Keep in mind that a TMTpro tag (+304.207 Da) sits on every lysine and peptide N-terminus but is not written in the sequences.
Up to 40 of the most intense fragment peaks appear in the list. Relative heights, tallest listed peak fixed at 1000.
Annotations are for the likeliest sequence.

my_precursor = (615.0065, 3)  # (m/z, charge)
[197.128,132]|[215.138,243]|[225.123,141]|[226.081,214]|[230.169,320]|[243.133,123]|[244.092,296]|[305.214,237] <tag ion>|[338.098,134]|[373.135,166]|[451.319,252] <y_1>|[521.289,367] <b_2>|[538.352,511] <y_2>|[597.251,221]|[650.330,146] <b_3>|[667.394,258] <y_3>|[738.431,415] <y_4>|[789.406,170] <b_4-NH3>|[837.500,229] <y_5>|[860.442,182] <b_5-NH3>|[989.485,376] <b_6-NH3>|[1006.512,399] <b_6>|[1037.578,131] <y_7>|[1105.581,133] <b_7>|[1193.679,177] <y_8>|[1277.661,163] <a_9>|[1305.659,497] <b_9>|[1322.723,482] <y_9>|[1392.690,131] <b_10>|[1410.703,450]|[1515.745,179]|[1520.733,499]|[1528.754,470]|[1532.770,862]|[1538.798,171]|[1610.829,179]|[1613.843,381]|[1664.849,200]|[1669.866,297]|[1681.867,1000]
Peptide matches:
- SEERAEVAESK | 99%
PTMs: only the fixed ones | Monoisotopic mass: 1841.9980 Da | Error: -0.2 ppm | Matched intensity: 44% | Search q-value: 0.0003 | Protein: Tropomyosin beta chain (Tpm2, P58774) | Position in protein: 179-189 | Organism: Mus musculus | Residues the ladder does not order: S1-E2, A5-E6

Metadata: Sample species: Mus musculus. Recorded for this sample: strain: C57BL/6J; genotype: wild type; mixed in run: ages 6, 15, 24 and 30 months. Protease used: trypsin. Instrument: Orbitrap Fusion Lumos.